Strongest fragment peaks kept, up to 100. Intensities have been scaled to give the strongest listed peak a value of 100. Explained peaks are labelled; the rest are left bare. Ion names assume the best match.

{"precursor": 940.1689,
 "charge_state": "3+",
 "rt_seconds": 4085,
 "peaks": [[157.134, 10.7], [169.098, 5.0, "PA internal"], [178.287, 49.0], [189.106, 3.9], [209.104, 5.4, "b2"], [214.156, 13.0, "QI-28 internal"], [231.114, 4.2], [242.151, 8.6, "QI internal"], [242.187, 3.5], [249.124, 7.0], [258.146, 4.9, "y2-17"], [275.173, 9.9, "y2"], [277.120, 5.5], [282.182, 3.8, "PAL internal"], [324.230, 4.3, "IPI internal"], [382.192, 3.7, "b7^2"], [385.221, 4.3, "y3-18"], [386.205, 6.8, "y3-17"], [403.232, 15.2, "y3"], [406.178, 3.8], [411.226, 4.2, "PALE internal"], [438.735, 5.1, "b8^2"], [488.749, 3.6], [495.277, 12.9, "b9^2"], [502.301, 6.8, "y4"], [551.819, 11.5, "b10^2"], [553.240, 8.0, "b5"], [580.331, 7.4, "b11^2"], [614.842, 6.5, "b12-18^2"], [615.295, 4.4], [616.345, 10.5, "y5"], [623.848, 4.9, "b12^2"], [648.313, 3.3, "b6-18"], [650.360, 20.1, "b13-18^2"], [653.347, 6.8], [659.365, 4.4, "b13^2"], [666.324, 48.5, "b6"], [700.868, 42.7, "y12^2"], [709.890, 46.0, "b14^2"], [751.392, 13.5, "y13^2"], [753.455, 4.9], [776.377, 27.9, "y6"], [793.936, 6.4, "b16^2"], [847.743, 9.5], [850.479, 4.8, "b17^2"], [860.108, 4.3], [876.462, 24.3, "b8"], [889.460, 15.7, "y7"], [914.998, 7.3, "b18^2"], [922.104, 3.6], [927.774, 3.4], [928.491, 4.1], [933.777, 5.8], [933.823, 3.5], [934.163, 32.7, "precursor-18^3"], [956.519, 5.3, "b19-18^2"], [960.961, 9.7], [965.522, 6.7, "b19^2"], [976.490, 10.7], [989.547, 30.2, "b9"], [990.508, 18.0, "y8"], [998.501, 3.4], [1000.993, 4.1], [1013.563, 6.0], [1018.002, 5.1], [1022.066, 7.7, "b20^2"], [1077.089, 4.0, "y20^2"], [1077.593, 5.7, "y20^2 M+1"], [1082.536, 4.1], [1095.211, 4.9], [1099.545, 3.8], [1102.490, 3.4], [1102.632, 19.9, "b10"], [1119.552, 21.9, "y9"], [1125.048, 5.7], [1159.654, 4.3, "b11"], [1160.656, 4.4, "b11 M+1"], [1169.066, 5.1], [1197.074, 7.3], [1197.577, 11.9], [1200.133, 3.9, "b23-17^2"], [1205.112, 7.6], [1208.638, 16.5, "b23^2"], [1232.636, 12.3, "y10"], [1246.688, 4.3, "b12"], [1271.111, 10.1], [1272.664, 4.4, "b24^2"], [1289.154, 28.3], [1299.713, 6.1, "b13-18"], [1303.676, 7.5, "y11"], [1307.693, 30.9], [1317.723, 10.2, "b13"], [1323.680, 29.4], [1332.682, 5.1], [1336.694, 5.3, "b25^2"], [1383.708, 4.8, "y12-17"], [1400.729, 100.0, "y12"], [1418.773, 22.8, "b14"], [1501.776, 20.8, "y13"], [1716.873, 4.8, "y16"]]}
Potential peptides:
  AHSEQIPIILGSATPALETLC(cam)NVQQK - 99%
Theoretical neutral mass: 2817.4695 Da | Share of listed intensity explained: 71% | Cleavages seen: 22 of 25 | Protein match: Replication restart protein PriA (priA, P17888) | Location: 345-370 | Taxon: Escherichia coli

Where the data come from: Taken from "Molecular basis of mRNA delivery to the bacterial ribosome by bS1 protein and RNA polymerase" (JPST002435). This one is from Escherichia coli. The sample: fraction: peptide SEC fraction 7. Proteolysis was carried out with trypsin. MS/MS on Orbitrap Fusion Lumos, fragmentation by HCD.